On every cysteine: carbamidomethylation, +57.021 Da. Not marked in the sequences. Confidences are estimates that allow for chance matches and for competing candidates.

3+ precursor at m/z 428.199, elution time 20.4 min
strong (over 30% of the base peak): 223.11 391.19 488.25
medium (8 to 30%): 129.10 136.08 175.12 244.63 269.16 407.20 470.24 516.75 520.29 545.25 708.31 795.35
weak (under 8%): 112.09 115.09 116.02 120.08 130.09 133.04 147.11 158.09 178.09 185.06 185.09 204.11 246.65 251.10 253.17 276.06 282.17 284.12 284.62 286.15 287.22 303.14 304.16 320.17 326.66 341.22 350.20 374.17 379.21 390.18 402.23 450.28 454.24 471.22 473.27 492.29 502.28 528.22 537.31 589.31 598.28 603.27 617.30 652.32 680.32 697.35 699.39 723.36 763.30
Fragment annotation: 488.25 (y4) | 223.11 (a2) | 391.19 (y3) | 407.20 (b3) | 175.12 (y1) | 545.25 (int(RLCD)) | 244.63 (y4^2) | 795.35 (b6) | 516.75 (y8^2) | 470.24 (y4-18) | 520.29 (b4) | 136.08 (immonium Y) | 471.22 (y4-17) | 133.04 (immonium C(cam)) | 304.16 (y2) | 598.28 (y9^2) | 680.32 (b5) | 492.29 (a4) | 603.27 (y5) | 652.32 (a5) | 276.06 (int(CD)) | 251.10 (b2) | 112.09 (immonium R-17) | 158.09 (y1-17) | 374.17 (y3-17) | 185.09 (int(PS)) | 502.28 (b4-18) | 286.15 (y2-18) | 390.18 (b3-17) | 204.11 (b3^2) | 379.21 (a3) | 320.17 (int(YR)) | 763.30 (y6)
Candidates:
* SYRLCDPSER (secure, 99%)
Modifications: only the fixed ones
Calculated monoisotopic mass: 1281.5772 Da
Share of listed intensity explained: 77%
Bonds covered: 9 of 9
Measured neutral mass: 1281.575 Da
Order taken from the database: none

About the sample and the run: Conditions of this sample: run type: standard. These are HCD spectra. Origin: chemical peptide synthesis.